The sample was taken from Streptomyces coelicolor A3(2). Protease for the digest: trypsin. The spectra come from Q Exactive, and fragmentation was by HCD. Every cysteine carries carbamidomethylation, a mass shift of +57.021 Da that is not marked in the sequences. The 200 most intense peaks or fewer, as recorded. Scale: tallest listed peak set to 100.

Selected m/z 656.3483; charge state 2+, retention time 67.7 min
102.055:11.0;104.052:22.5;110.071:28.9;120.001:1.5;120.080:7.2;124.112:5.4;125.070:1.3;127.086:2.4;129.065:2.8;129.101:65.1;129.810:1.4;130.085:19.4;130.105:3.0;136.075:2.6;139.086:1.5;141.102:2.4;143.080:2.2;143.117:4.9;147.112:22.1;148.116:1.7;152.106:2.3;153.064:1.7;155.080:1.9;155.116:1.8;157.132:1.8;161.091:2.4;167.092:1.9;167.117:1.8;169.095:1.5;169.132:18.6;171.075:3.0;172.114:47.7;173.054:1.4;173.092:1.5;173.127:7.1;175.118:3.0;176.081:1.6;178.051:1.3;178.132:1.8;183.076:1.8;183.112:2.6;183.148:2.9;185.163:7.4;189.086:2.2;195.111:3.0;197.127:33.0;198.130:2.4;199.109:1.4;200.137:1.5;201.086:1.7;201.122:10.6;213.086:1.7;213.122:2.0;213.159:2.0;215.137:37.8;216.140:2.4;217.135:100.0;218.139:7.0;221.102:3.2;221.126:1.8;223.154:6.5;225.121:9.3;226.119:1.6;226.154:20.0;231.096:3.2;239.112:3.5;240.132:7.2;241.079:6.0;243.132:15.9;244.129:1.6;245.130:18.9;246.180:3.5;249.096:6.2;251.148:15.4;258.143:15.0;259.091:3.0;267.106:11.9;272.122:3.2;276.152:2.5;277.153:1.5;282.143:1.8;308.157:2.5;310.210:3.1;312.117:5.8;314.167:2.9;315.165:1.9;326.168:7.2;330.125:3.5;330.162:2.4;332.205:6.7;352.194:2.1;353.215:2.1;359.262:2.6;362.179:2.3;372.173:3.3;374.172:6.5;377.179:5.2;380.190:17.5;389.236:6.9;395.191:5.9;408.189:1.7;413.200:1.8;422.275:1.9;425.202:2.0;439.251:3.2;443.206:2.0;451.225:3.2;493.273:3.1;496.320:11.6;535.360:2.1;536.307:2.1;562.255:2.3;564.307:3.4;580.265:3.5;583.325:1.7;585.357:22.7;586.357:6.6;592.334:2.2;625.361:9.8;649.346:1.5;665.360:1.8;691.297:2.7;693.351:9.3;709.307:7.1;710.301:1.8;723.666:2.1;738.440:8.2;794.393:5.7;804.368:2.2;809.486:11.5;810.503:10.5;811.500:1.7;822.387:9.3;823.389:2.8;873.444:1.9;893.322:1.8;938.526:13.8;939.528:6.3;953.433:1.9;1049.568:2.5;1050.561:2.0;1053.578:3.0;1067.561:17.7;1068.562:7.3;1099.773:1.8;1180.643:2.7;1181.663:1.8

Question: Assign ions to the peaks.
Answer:
* 147.112 = y1
* 246.180 = y2
* 359.262 = y3
* 496.320 = y4
* 625.361 = y5
* 738.440 = y6
* 809.486 = y7
* 938.526 = y8
* 1067.561 = y9
* 1180.643 = y10
* 245.130 = b2
* 374.172 = b3
* 953.433 = b8
* 129.101 = y1-18
* 130.085 = y1-17
* 1049.568 = y9-18
* 217.135 = a2
* 312.117 = internal-EEA-18
* 314.167 = internal-EAL
* 330.125 = internal-EEA
* 362.179 = internal-LEH-18
* 372.173 = internal-LEE
* 380.190 = internal-LEH
* 451.225 = internal-ALEH
* 493.273 = internal-LEHL
* 102.055 = imm E
* 104.052 = imm M
* 110.071 = imm H
* 130.105 = y1-18 isotope
* 148.116 = y1 isotope
* 218.139 = a2 isotope
* 939.528 = y8 isotope
* 1068.562 = y9 isotope

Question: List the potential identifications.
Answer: MLEEALEHLVK - 99%

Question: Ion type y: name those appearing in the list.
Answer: y1, y2, y3, y4, y5, y6, y7, y8, y9 and y10.

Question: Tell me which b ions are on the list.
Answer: b2, b3 and b8.

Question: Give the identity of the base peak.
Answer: m/z 217.135 corresponds to a2, i.e. the first 2 residues (ML), charge 1+, minus CO.

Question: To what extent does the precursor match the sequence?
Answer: The mass error is -6.4 ppm, as the calculated m/z is 656.3525.